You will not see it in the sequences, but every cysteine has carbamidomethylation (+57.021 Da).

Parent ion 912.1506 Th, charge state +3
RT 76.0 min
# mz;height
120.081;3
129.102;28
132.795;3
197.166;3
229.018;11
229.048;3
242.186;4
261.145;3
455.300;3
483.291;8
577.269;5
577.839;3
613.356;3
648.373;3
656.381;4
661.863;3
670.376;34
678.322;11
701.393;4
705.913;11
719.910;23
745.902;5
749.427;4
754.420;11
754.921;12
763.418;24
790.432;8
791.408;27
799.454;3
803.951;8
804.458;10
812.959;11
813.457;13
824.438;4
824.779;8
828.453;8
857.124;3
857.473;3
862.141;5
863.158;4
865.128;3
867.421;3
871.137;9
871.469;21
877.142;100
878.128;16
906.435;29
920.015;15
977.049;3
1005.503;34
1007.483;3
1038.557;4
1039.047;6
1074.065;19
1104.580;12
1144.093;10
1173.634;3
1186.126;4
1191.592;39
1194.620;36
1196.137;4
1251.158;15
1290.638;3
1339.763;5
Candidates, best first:
* GKLTGMAFRVPTANVSVVDLTCRLE, 90%
PTMs: only the fixed ones
Calculated monoisotopic mass: 2733.4306 Da
Mass error: -0.2 ppm
Share of listed intensity explained: 28%
Bonds covered: 10 of 24
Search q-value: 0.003
Source protein: Glyceraldehyde-3-phosphate dehydrogenase (GAPDH, P04406)
Protein positions: 226-250
Protein's organism: Homo sapiens
Specificity: one end was not made by the enzyme
Order taken from the database: G1-M6, F8-V15, C22-R23, L24-E25
Explained peaks: y2 = 261.145 | y4 = 577.269 | y5 = 678.322 | y6 = 791.408 | y7 = 906.435 | y8 = 1005.503 | y9 = 1104.580 | y10 = 1191.592 | y18++ = 1038.557 | y19++ = 1074.065 | b15-H2O++ = 763.418 | imm. F = 120.081

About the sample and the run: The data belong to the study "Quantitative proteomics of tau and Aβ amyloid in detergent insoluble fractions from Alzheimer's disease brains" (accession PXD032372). The biological source of the sample is Homo sapiens. The sample: material: frontal cortex; clinical group: Alzheimer's disease. Enzymatic digestion was performed using Lys-N. Recorded with HCD fragmentation (instrument: Orbitrap Eclipse).